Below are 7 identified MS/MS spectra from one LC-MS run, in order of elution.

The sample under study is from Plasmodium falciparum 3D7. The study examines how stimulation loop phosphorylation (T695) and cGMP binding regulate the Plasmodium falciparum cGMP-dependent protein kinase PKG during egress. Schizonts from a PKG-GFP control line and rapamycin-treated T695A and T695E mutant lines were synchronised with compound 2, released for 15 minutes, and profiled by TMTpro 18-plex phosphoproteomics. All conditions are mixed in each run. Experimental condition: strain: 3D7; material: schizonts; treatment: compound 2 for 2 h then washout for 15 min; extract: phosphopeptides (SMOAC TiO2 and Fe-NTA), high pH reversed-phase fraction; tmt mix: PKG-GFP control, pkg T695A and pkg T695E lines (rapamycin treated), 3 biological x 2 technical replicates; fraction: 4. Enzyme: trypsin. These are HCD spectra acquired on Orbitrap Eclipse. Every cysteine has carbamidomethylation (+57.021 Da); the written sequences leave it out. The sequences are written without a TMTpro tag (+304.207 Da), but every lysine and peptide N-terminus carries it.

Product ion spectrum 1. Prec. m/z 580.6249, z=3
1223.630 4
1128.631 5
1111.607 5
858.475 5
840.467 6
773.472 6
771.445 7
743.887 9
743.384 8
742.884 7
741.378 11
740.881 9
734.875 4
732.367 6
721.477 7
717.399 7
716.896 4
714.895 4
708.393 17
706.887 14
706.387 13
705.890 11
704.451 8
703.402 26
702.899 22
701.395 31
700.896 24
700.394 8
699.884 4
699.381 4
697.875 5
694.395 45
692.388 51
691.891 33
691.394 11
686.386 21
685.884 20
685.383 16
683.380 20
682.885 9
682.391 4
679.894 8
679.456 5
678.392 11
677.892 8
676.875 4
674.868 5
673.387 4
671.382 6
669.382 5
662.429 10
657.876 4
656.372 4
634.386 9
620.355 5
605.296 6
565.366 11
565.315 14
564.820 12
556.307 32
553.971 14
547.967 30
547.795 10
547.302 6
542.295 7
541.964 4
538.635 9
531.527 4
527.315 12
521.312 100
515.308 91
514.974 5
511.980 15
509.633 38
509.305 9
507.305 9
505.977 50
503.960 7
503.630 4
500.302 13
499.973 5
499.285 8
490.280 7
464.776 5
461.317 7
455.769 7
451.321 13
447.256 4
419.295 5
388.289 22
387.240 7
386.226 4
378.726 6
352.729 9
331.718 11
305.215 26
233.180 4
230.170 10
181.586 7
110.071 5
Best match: RSRS[+79.9663]HS[+79.9663]NK (strong, 85%)
Chemical formula: C53[13C]14H118N20[15N]4O25P2
Mass error: +0.1 ppm
Backbone bonds with an ion: 5 of 7
Protein's organism: Plasmodium falciparum
Observed mass: 1738.853 Da
Residues the ladder does not order: S2-R3, S4-H5
Interpreted peaks: y1 +K (451.321); y2 +N (565.366); y3 +S[+79.9663] (732.367); b1 +R (461.317); b3 +SR (704.451); b3++ (352.729); y3-H3PO4 (634.386); y4-H3PO4 (771.445); y4-H3PO4++ (386.226); b4-H3PO4 (773.472); b4-H3PO4++ (387.240); b5-H3PO4++ (455.769); precursor-H3PO4+++ (547.967); imm(H) (110.071); intact tag (305.215)

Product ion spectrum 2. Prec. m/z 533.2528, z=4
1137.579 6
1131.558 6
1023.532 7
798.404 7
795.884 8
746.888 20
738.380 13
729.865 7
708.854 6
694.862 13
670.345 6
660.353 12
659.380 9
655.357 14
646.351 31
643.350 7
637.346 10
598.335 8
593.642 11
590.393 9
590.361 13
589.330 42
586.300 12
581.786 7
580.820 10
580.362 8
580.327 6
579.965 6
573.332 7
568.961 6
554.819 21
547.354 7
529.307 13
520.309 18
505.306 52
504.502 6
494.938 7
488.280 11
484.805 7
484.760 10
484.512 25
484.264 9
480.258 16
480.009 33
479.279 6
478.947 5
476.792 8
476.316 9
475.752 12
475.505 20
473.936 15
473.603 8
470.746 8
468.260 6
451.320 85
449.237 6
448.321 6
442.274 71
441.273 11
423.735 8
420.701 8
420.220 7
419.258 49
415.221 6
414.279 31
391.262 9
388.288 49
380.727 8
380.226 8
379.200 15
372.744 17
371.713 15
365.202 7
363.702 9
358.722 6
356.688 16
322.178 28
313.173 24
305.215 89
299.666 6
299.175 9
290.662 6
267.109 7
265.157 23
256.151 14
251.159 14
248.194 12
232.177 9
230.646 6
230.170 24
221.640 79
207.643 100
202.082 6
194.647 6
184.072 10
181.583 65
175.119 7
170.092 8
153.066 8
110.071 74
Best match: HSNNS[+79.9663]S[+79.9663]SAHHRK (strong, 85%); else HSNNS[+79.9663]SS[+79.9663]AHHRK (very weak, 10%)
Positional isomers that this scan does not fully resolve.
Chemical formula: C69[13C]14H136N26[15N]4O31P2
Mass error: +0.3 ppm
Backbone bonds with an ion: 9 of 11
Protein's organism: Plasmodium falciparum
Observed mass: 2128.982 Da
Residues the ladder does not order: H10-R11
Interpreted peaks for the first candidate: y1 +K (451.320); y3++ +HR (372.744); y4++ +H (441.273); y5++ +A (476.792); y6++ +S (520.309); b1 +H (442.274); b1++ (221.640); b2 +S (529.307); b2++ (265.157); b3 +N (643.350); b3++ (322.178); b4++ +N (379.200); y2-NH3 (590.393); y7-H3PO4++ (554.819); y11-H3PO4++ (795.884); b2-H2O++ (256.151); b3-H2O++ (313.173); a1 (414.279); imm(H) (110.071); intact tag (305.215)

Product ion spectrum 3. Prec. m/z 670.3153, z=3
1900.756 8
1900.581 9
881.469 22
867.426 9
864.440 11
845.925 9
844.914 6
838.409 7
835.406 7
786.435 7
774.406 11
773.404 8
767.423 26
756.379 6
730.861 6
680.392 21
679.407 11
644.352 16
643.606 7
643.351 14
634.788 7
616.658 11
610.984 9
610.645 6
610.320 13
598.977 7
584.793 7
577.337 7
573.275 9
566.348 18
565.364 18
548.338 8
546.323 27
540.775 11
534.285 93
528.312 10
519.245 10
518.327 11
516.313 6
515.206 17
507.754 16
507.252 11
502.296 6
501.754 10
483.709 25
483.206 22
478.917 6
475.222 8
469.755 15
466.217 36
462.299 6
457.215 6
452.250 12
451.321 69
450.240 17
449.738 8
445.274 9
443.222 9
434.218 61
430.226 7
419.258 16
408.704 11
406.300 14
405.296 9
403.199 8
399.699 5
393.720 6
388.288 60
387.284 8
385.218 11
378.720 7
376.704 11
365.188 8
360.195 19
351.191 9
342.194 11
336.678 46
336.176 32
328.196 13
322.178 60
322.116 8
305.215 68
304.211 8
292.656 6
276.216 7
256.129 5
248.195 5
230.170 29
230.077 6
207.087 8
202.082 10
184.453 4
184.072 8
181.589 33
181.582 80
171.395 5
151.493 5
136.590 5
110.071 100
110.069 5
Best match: M[+15.9949]GTHS[+79.9663]DVNSNDK (strong, 85%); else M[+15.9949]GT[+79.9663]HSDVNSNDK (very weak, 15%)
Positional isomers that this scan does not fully resolve.
Chemical formula: C66[13C]14H132N19[15N]4O32PS
Mass error: +1.1 ppm
Backbone bonds with an ion: 8 of 11
Protein's organism: Plasmodium falciparum
Observed mass: 2007.924 Da
Residues the ladder does not order: G2-T3, H4-D6
Interpreted peaks for the first candidate: y1 +K (451.321); y2 +D (566.348); y3 +N (680.392); y4 +S (767.423); y5 +N (881.469); b1 +M[+15.9949] (452.250); b3 +GT (610.320); b6++ +HS[+79.9663]D (515.206); y2-H2O (548.338); y5-NH3 (864.440); b2-CH4SO (445.274); b3-CH4SO (546.323); b4-H2O++ (365.188); b5-H3PO4++ (408.704); b6-H3PO4++ (466.217); imm(H) (110.071); intact tag (305.215)

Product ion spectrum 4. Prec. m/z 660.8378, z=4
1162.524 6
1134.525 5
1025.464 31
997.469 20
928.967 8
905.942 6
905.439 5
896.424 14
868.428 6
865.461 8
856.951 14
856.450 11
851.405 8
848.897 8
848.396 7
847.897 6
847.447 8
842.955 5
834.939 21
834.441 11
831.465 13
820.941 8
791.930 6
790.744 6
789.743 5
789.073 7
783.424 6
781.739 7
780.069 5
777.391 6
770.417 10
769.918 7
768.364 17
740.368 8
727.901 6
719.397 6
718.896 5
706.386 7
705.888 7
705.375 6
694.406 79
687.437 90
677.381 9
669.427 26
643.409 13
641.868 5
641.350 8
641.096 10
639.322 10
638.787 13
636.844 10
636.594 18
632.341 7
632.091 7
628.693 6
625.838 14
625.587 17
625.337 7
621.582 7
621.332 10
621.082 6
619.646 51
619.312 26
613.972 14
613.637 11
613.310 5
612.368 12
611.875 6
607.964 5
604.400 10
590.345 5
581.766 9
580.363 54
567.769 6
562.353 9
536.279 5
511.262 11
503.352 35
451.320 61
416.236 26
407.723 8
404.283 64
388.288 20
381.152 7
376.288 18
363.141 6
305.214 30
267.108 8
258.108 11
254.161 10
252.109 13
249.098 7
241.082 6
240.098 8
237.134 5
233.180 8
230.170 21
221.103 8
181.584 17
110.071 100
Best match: VVTT[+79.9663]PRQEQEQEHNEK (very strong, 98%)
Chemical formula: C96[13C]14H181N28[15N]4O40P
Mass error: +0.7 ppm
Backbone bonds with an ion: 8 of 15
Protein's organism: Plasmodium falciparum
Observed mass: 2639.322 Da
Residues the ladder does not order: P5-E12
Interpreted peaks: y1 +K (451.320); y2 +E (580.363); y3 +N (694.406); y4 +H (831.465); y4++ (416.236); y12+++ (619.312); b1 +V (404.283); b2 +V (503.352); b3 +T (604.400); b12++ (905.439); y2-H2O (562.353); y3-NH3 (677.381); y4-NH3++ (407.723); b4-H3PO4 (687.437); b10-H3PO4++ (727.901); b11-H3PO4++ (791.930); b12-H3PO4++ (856.450); a1 (376.288); internal QE-H2O (240.098); internal EH-H2O (249.098); internal HN (252.109); internal PR (254.161); internal QE (258.108); internal EH (267.108); internal EHN-H2O (363.141); internal EHN (381.152); internal PRQE (511.262); internal PRQEQ (639.322); internal PRQEQE (768.364); imm(H) (110.071); intact tag (305.214); y12+++ 13C (619.646); b12-H3PO4++ 13C (856.951); b12++ 13C (905.942)

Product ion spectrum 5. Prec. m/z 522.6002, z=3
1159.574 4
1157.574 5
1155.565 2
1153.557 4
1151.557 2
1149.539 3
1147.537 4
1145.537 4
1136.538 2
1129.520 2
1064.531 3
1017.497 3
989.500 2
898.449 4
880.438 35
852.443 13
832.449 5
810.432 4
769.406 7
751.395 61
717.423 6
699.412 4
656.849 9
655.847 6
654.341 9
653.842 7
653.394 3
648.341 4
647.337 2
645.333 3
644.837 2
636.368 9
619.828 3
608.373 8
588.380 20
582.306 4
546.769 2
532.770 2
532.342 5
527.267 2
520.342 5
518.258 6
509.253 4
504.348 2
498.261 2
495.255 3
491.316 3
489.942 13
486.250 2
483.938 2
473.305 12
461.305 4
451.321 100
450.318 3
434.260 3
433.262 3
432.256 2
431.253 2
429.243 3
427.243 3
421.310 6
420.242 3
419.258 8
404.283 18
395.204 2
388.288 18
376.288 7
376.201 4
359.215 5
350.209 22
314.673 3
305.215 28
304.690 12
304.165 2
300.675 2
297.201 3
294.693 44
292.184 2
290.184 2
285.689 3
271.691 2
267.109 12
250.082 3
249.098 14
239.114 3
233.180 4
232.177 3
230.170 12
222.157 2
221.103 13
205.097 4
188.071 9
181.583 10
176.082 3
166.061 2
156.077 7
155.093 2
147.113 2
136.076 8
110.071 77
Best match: VS[+79.9663]YDEHK (very strong, 99%)
Chemical formula: C54[13C]14H107N12[15N]4O23P
Mass error: +0.3 ppm
Backbone bonds with an ion: 6 of 6
Protein's organism: Plasmodium falciparum
Observed mass: 1564.779 Da
Residues the ladder does not order: none
Interpreted peaks: y1 +K (451.321); y2 +H (588.380); y2++ (294.693); y3 +E (717.423); y3++ (359.215); y4 +D (832.449); y5++ +Y (498.261); b1 +V (404.283); y3-H2O (699.412); y3-H2O++ (350.209); y6-H3PO4 (1064.531); y6-H3PO4++ (532.770); b2-H3PO4 (473.305); b3-H3PO4 (636.368); b4-H3PO4 (751.395); b5-H3PO4 (880.438); b6-H3PO4 (1017.497); b6-H3PO4++ (509.253); a1 (376.288); precursor-H3PO4+++ (489.942); internal EH-CO (239.114); internal EH-H2O (249.098); internal EH (267.109); imm(H) (110.071); imm(Y) (136.076); intact tag (305.215)

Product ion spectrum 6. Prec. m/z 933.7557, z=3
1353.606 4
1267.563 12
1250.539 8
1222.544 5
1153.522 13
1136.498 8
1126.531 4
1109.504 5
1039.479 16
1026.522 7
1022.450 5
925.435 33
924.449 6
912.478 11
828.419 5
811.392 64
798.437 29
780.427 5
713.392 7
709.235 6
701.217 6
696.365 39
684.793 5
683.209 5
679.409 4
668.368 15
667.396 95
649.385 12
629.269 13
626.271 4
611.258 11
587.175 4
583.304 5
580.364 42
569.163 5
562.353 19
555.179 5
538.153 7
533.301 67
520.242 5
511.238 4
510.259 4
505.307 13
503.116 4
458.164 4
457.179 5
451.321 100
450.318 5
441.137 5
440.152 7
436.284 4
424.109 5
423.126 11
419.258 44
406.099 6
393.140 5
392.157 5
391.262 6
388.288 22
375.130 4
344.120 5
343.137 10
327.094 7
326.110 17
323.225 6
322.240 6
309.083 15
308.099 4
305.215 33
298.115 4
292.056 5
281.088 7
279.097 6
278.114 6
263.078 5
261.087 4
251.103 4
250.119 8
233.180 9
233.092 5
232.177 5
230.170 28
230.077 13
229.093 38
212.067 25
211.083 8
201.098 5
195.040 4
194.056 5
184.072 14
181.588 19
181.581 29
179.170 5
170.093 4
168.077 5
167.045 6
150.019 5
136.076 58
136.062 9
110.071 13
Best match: NNYDNNNNYDNNNNMSEK (very strong, 99%)
Chemical formula: C101[13C]14H173N31[15N]4O44S
Mass error: +0.2 ppm
Backbone bonds with an ion: 14 of 17
Protein's organism: Plasmodium falciparum
Observed mass: 2798.245 Da
Residues the ladder does not order: Y9-N12
Interpreted peaks: y1 +K (451.321); y2 +E (580.364); y3 +S (667.396); y4 +M (798.437); y5 +N (912.478); y6 +N (1026.522); b1 +N (419.258); b2 +N (533.301); b3 +Y (696.365); b4 +D (811.392); b5 +N (925.435); b6 +N (1039.479); b7 +N (1153.522); b8 +N (1267.563); y2-H2O (562.353); y3-H2O (649.385); y4-H2O (780.427); b6-NH3 (1022.450); b7-NH3 (1136.498); b8-NH3 (1250.539); a1 (391.262); a2 (505.307); a3 (668.368); internal NN-CO (201.098); internal NN (229.093); internal DN (230.077); internal NY-CO (250.119); internal YD-CO (251.103); internal NY (278.114); internal YD (279.097); internal NNN (343.137); internal DNN (344.120); internal NNY (392.157); internal NYD (393.140); internal NNNN (457.179); internal DNNN (458.164); imm(Y) (136.076); intact tag (305.215)

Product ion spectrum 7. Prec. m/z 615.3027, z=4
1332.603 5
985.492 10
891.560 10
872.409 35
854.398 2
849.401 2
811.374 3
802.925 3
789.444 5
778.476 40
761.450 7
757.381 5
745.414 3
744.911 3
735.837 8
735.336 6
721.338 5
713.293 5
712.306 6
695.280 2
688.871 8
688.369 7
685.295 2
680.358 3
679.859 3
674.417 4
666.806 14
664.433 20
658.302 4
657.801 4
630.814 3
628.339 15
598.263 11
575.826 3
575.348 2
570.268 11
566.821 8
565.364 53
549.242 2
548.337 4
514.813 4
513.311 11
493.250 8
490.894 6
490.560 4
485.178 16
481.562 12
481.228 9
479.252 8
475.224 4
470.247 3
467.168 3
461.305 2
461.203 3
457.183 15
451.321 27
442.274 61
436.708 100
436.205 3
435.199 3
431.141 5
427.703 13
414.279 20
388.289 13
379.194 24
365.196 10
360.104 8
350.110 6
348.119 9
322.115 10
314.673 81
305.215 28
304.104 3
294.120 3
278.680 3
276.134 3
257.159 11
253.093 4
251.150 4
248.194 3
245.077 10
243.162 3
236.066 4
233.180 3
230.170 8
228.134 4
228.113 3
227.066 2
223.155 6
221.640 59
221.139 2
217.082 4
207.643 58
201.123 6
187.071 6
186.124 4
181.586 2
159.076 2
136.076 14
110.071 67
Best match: HADEDIYS[+79.9663]DHINVNK (very strong, 99%)
Chemical formula: C91[13C]14H163N24[15N]4O37P
Mass error: -0.2 ppm
Backbone bonds with an ion: 12 of 14
Protein's organism: Plasmodium falciparum
Observed mass: 2457.182 Da
Residues the ladder does not order: Y7-D9
Interpreted peaks: y1 +K (451.321); y2 +N (565.364); y3 +V (664.433); y4 +N (778.476); y5 +I (891.560); y6++ +H (514.813); b1 +H (442.274); b1++ (221.640); b2 +A (513.311); b2++ (257.159); b3 +D (628.339); b3++ (314.673); b4 +E (757.381); b4++ (379.194); b5 +D (872.409); b5++ (436.708); b6 +I (985.492); b6++ (493.250); y2-NH3 (548.337); y4-NH3 (761.450); y9-H3PO4++ (688.369); y10-H3PO4++ (744.911); b5-H2O (854.398); b5-H2O++ (427.703); b9-H3PO4 (1332.603); b9-H3PO4++ (666.806); b10-H3PO4++ (735.336); a1 (414.279); internal AD-CO (159.076); internal AD (187.071); internal DE-CO (217.082); internal HI-CO (223.155); internal DE-H2O (227.066); internal IN (228.134); internal DE (245.077); internal HI (251.150); internal DH (253.093); internal DED (360.104); internal HIN (365.196); internal ADED (431.141); imm(H) (110.071); imm(Y) (136.076); intact tag (305.215); y9-H3PO4++ 13C (688.871); b10-H3PO4++ 13C (735.837); y10-H3PO4++ 13C (745.414)